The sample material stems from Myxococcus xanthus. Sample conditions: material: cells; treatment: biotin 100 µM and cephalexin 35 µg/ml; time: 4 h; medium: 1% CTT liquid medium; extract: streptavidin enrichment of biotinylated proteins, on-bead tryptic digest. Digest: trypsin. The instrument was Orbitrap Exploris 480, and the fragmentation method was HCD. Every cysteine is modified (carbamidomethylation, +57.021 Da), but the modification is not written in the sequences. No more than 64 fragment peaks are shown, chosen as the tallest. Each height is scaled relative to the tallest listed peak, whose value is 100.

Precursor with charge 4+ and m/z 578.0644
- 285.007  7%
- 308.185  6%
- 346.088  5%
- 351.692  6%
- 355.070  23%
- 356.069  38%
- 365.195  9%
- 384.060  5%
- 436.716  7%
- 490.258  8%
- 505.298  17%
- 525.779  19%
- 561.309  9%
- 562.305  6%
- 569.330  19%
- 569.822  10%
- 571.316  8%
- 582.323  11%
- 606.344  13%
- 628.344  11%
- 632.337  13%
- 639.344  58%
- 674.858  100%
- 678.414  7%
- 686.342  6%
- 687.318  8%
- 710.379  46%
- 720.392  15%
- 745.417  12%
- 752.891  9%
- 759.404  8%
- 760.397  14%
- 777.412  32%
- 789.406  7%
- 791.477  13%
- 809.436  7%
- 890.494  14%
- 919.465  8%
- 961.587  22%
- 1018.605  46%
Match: [-17.0265]-QPAAVHALAHAINAALGNTGTTVK, 90%
PTMs: cyclisation to pyroglutamate on the N-terminus
Calculated monoisotopic mass: 2308.2288 Da
Error: -0.1 ppm
Share of listed intensity explained: 53%
Measured neutral mass: 2308.228 Da
Fragment assignments:
- 285.007  7% ?
- 308.185  6% ?
- 346.088  5% ?
- 351.692  6% y7-H2O++
- 355.070  23% ?
- 356.069  38% ?
- 365.195  9% ?
- 384.060  5% ?
- 436.716  7% ?
- 490.258  8% b10++
- 505.298  17% y5
- 525.779  19% b11++
- 561.309  9% ?
- 562.305  6% ?
- 569.330  19% ?
- 569.822  10% ?
- 571.316  8% ?
- 582.323  11% b12++
- 606.344  13% y6
- 628.344  11% ?
- 632.337  13% ?
- 639.344  58% b13++
- 674.858  100% b14++
- 678.414  7% ?
- 686.342  6% ?
- 687.318  8% ?
- 710.379  46% b15++
- 720.392  15% y7
- 745.417  12% ?
- 752.891  9% ?
- 759.404  8% y8-H2O
- 760.397  14% y8-NH3
- 777.412  32% y8
- 789.406  7% ?
- 791.477  13% ?
- 809.436  7% ?
- 890.494  14% y9
- 919.465  8% ?
- 961.587  22% ?
- 1018.605  46% ?
Likely co-fragmented peptide: HGGILQYVLR (2+, m/z 578.33): b4 365.195, y6 791.477, y8 961.587, y9 1018.605